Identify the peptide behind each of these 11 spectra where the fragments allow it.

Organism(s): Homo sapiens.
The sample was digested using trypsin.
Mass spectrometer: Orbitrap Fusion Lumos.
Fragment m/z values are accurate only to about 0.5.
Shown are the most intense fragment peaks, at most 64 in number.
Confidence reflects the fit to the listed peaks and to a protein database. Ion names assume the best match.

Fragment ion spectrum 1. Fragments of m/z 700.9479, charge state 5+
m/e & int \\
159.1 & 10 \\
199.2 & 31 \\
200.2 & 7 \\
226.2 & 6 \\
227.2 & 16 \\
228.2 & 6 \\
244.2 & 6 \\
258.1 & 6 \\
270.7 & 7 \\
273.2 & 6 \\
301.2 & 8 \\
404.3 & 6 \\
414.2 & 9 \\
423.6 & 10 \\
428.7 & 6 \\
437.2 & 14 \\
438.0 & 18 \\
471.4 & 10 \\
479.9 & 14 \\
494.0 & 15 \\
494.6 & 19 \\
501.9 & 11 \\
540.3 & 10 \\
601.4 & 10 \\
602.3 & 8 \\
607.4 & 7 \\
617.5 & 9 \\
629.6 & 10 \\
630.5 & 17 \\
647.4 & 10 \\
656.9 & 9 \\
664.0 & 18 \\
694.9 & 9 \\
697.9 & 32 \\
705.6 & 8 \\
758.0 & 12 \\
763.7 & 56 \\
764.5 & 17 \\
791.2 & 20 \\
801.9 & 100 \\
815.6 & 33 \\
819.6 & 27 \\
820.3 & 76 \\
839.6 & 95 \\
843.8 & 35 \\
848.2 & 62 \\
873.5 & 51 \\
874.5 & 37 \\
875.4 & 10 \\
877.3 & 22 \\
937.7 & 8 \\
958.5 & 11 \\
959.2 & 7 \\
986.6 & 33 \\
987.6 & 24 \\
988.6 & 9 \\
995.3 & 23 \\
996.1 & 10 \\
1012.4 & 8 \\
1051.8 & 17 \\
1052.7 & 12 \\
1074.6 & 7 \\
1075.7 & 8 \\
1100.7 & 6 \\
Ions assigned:
273.2 → y5(2+)
873.5 → y9
437.2 → y9(2+)
694.9 → b13(2+)
414.2 → b4-H2O
301.2 → a3
404.3 → a4
843.8 → y17(2+) or y25(3+)
159.1 → Imm-W
874.5 → y9 M+1
Putative peptide: NLTCSVPWACKQGTPPMISWIGASVSSPGPTTAR (0.80)

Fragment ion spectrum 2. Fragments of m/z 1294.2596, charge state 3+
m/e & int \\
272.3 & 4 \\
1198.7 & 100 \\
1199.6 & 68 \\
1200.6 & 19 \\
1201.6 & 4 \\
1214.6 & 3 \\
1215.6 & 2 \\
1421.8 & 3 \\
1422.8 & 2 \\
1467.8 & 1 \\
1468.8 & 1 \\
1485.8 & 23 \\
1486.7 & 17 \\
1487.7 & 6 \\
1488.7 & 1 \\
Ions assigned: none
Putative peptide: SRC(cam)FGFVTYSNVEEADAAMAAS(ph)PHAVDGNTVELKR with an M+1 precursor (0.35) / S(ph)RC(cam)FGFVTYSNVEEADAAMAASPHAVDGNTVELKR with an M+1 precursor (0.10) / SRC(cam)FGFVTYS(ph)NVEEADAAMAASPHAVDGNTVELKR with an M+1 precursor (0.05) / SRC(cam)FGFVT(ph)YSNVEEADAAMAASPHAVDGNTVELKR with an M+1 precursor (0.05)

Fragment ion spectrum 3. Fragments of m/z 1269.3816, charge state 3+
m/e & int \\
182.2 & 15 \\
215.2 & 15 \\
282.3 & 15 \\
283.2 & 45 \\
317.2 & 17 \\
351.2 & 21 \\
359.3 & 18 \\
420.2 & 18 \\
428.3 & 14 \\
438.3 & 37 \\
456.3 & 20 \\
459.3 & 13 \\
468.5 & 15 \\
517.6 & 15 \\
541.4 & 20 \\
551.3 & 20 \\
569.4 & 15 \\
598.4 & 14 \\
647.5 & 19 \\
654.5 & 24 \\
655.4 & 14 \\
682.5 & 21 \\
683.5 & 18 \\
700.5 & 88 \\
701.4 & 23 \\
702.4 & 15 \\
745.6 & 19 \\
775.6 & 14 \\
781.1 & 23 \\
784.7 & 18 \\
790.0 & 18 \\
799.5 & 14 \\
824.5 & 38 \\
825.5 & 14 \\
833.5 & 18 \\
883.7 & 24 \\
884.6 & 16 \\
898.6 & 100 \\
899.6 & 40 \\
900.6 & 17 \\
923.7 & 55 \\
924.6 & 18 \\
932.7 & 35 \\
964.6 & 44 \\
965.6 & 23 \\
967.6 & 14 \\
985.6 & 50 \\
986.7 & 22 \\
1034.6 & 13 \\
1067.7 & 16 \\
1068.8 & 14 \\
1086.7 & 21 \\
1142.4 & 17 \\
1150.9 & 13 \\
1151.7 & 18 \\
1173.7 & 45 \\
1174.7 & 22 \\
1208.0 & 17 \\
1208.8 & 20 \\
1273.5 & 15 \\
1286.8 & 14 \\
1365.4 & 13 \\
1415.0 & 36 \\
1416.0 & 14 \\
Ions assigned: none
Putative peptide: not identified

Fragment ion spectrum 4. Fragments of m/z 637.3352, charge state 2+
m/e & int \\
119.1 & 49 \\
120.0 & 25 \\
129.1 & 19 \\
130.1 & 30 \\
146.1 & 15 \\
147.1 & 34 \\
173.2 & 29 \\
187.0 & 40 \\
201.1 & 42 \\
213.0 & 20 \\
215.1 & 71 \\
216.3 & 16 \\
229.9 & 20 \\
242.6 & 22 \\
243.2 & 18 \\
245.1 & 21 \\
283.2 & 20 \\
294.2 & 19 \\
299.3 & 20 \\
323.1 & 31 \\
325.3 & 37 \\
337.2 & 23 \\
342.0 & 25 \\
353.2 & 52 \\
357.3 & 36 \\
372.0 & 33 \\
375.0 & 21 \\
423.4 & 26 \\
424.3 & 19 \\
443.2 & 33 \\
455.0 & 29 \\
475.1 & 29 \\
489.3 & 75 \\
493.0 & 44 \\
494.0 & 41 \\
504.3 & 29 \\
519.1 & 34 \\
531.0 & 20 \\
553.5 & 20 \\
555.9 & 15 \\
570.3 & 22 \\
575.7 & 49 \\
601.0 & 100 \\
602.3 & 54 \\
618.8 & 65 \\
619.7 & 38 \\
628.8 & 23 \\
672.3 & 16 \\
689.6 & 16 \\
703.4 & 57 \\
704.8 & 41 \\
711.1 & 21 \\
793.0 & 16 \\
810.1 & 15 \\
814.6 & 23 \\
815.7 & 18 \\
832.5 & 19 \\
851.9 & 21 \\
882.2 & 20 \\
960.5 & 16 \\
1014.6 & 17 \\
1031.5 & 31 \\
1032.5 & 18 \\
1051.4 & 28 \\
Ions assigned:
147.1 → y1
489.3 → y4
602.3 → y5
703.4 → y6
960.5 → y8
1031.5 → y9
443.2 → b4
672.3 → b6
129.1 → y1-H2O
357.3 → y3-H2O
215.1 → a2
243.2 → b2 or y2-NH3
1014.6 → b9 or y9-NH3
1032.5 → y9 M+1
Putative peptide: ELAEQTLNN(deam)IK (0.70) / ELAEQTLN(deam)NIK (0.25)

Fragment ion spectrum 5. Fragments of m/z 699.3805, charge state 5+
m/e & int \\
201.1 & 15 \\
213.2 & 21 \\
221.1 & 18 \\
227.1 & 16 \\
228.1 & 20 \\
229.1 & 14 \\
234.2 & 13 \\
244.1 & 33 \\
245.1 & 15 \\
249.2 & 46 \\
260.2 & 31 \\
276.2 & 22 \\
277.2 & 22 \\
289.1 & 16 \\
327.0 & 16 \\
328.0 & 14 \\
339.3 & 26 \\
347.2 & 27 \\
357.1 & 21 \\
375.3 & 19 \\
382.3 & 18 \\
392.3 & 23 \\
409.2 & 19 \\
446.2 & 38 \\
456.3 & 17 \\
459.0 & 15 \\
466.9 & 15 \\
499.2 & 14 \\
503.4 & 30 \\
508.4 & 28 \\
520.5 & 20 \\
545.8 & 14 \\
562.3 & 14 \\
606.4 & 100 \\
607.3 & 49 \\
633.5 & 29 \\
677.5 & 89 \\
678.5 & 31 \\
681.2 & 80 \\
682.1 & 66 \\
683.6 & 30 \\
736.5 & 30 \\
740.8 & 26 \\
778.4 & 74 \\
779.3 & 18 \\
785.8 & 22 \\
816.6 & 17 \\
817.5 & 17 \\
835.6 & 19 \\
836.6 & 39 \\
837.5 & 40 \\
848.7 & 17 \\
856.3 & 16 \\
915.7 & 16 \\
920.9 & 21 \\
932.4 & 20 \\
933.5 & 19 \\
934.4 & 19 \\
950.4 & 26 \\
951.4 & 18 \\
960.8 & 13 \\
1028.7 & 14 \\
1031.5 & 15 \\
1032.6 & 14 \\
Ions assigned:
260.2 → y2
446.2 → y4
606.4 → y5
677.5 → y6
339.3 → y6(2+)
778.4 → y7
835.6 → y8
277.2 → b2
633.5 → b5
817.5 → y8-H2O
932.4 → y9-NH3
249.2 → a2
607.3 → y5 M+1
678.5 → y6 M+1
779.3 → y7 M+1
Putative peptide: YLNEIKPPIIHYDLKPGNILLVNGTAC(cam)GEIK (0.70)

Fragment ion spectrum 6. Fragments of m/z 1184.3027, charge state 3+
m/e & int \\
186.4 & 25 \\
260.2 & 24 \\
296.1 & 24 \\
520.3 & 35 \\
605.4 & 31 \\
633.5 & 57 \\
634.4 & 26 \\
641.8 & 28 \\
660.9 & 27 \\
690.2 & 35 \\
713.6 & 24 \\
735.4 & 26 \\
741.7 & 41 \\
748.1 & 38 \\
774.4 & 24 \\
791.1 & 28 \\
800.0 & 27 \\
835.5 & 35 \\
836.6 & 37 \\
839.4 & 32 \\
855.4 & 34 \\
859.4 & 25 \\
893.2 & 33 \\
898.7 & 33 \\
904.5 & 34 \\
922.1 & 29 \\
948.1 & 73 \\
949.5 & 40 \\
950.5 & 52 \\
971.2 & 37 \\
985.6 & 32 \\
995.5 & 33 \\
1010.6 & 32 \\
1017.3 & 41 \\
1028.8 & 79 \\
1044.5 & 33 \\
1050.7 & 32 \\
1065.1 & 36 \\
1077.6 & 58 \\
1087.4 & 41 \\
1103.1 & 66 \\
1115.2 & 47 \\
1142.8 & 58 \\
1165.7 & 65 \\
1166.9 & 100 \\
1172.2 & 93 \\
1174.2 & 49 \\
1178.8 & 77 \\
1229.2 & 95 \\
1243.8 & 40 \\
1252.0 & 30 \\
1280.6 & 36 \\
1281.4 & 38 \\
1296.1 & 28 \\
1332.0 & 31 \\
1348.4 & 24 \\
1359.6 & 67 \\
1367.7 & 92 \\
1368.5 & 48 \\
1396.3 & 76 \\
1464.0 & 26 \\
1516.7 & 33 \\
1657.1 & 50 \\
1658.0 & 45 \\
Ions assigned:
260.2 → y3
835.5 → b8
949.5 → b9
660.9 → b13(2+)
774.4 → b15(2+)
985.6 → b18(2+)
741.7 → b20(3+)
735.4 → b20-H2O(3+)
855.4 → y15(2+) or b23(3+)
Putative peptide: SAIILHLSNGSVQINFFQDHTKLILC(cam)PLMAAV (0.45)

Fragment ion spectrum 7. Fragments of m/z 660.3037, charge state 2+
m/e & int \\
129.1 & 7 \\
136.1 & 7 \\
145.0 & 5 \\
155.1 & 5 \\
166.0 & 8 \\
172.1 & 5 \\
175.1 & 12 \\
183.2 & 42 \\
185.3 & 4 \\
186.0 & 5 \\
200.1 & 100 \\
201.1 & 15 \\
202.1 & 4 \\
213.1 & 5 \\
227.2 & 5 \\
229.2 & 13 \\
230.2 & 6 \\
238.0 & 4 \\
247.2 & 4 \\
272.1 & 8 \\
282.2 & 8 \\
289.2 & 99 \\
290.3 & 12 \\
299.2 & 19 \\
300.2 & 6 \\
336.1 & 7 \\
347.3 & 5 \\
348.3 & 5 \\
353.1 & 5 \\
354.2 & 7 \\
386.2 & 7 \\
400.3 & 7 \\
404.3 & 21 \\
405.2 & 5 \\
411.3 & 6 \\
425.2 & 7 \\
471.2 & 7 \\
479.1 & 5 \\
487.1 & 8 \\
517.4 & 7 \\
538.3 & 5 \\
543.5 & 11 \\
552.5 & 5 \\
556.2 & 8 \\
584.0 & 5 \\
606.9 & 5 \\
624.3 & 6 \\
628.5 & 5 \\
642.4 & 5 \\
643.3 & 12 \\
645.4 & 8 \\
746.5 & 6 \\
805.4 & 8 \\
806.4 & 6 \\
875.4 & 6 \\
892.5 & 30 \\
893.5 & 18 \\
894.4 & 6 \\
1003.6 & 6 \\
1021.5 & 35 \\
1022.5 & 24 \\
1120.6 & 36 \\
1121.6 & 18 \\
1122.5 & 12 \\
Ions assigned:
175.1 → y1
289.2 → y2
404.3 → y3
517.4 → y4
645.4 → y5
805.4 → y6
892.5 → y7
1021.5 → y8
1120.6 → y9
200.1 → b2
299.2 → b3
272.1 → y2-NH3
386.2 → y3-H2O
875.4 → y7-NH3
183.2 → b2-NH3
282.2 → b3-NH3
411.3 → b4-NH3
172.1 → a2
400.3 → a4
405.2 → y3 M+1
893.5 → y7 M+1
1022.5 → y8 M+1
1121.6 → y9 M+1
Putative peptide: AQVESC(cam)QLN(deam)NR (0.95)

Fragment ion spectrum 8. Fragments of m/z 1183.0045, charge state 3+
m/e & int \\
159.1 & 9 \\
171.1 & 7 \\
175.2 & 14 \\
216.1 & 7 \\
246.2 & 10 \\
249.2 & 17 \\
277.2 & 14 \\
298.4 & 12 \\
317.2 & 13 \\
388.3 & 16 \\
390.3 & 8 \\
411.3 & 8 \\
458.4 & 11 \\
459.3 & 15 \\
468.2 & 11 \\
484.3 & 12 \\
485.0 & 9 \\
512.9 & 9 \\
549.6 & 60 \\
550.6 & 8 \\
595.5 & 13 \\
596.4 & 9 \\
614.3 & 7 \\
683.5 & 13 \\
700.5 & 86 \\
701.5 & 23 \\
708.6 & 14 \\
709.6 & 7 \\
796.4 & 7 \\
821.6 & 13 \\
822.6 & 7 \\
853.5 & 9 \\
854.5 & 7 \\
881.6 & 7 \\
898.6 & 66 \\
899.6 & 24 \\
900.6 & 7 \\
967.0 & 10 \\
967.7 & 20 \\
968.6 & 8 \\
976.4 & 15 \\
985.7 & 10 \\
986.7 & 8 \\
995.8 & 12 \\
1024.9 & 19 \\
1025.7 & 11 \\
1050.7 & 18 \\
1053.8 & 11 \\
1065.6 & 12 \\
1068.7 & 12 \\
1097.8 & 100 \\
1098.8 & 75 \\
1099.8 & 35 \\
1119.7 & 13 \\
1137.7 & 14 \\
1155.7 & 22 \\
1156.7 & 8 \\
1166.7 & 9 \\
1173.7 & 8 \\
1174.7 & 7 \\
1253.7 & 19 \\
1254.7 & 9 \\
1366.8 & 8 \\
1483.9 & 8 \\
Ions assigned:
1068.7 → y9
1366.8 → y12
976.4 → b18(2+)
1050.7 → y9-H2O
967.7 → b18-H2O(2+)
1173.7 → b22-H2O(2+)
Putative peptide: LPITC(cam)LTIPPRFSIAPSSLDPSNRKPLTVLNK with an M+1 precursor (0.35)

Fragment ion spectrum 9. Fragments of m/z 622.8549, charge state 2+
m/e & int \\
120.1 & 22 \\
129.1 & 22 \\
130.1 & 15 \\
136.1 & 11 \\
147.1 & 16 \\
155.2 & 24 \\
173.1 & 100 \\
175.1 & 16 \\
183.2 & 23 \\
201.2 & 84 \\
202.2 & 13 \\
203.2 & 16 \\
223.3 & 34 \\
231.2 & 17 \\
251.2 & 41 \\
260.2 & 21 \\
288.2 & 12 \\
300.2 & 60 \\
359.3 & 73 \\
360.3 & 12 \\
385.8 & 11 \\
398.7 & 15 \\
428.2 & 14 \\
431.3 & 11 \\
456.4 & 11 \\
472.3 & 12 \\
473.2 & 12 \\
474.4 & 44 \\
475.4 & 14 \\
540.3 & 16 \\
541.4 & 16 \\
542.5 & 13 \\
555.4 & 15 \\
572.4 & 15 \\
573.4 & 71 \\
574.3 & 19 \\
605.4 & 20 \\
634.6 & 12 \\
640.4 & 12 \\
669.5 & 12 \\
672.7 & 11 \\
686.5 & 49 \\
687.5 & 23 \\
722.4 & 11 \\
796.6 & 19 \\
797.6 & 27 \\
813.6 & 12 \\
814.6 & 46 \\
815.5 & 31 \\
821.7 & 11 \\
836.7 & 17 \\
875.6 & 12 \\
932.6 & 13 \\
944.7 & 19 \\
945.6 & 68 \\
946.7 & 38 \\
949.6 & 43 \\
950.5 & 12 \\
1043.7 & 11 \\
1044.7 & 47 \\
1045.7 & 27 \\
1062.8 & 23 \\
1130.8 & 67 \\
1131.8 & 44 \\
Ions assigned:
175.1 → y1
288.2 → y2
359.3 → y3
474.4 → y4
573.4 → y5
686.5 → y6
814.6 → y7
945.6 → y8
1044.7 → y9
201.2 → b2
300.2 → b3
431.3 → b4
456.4 → y4-H2O
183.2 → b2-H2O
541.4 → b5-H2O
173.1 → a2
360.3 → y3 M+1
475.4 → y4 M+1
574.3 → y5 M+1
687.5 → y6 M+1
815.5 → y7 M+1
946.7 → y8 M+1
1045.7 → y9 M+1
Putative peptide: SIVMQIVN(deam)ALR (0.98)

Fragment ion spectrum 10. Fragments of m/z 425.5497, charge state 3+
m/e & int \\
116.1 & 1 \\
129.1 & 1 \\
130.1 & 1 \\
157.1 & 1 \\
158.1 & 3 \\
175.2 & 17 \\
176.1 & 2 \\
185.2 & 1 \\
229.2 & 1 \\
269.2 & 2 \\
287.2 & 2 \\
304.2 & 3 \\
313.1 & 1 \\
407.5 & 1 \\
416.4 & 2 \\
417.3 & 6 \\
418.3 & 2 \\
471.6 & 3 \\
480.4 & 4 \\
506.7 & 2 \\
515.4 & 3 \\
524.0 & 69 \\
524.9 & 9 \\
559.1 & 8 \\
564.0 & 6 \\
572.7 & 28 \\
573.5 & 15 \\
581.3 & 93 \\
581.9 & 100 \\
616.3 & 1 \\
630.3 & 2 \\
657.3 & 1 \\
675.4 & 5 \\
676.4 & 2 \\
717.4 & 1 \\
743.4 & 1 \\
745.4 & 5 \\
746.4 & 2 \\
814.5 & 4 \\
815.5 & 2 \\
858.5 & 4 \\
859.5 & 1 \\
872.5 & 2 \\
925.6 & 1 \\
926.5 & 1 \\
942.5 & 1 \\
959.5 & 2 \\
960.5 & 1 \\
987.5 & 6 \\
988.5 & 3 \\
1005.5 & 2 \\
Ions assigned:
175.2 → y1
304.2 → y2
417.3 → y3
675.4 → y5
416.4 → y6(2+)
959.5 → y7
480.4 → y7(2+)
524.0 → y8(2+)
581.3 → y9(2+)
858.5 → b7
158.1 → y1-NH3
814.5 → y6-NH3
572.7 → y9-H2O(2+) or y9-NH3(2+)
418.3 → y3 M+1
676.4 → y5 M+1
815.5 → y6-NH3 M+1
859.5 → b7 M+1
960.5 → y7 M+1
Putative peptide: IN(deam)SQREEIER (0.98)

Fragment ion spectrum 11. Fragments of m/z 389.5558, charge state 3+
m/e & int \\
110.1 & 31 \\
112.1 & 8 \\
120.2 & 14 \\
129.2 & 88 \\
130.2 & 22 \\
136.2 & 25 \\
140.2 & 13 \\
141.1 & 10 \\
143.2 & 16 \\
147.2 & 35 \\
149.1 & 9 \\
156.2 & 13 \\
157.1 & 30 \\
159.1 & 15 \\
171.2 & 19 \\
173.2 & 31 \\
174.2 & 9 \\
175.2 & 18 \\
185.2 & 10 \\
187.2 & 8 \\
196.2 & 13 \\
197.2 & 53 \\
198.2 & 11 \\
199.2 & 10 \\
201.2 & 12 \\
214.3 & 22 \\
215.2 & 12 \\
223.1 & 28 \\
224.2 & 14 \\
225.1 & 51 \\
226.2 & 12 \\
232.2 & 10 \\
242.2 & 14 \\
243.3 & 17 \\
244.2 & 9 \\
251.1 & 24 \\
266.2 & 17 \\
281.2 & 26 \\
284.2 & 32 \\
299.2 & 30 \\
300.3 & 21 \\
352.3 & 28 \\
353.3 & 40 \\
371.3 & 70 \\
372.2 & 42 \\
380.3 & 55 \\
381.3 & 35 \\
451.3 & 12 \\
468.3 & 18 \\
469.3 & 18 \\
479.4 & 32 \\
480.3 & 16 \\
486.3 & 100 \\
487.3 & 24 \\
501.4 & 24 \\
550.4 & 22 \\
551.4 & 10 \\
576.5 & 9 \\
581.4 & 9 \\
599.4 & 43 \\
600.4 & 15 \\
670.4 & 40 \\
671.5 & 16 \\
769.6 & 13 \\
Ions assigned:
147.2 → y1
284.2 → y2
371.3 → y3
486.3 → y4
599.4 → y5
670.4 → y6
769.6 → y7
242.2 → b2
299.2 → b3
129.2 → y1-H2O
468.3 → y4-H2O
225.1 → b2-NH3
281.2 → b3-H2O
380.3 → b4-H2O
550.4 → b6-H2O
214.3 → a2
110.1 → Imm-H
487.3 → y4 M+1
551.4 → b6-H2O M+1
600.4 → y5 M+1
671.5 → y6 M+1
Putative peptide: QLGVVALN(deam)SHK (0.98)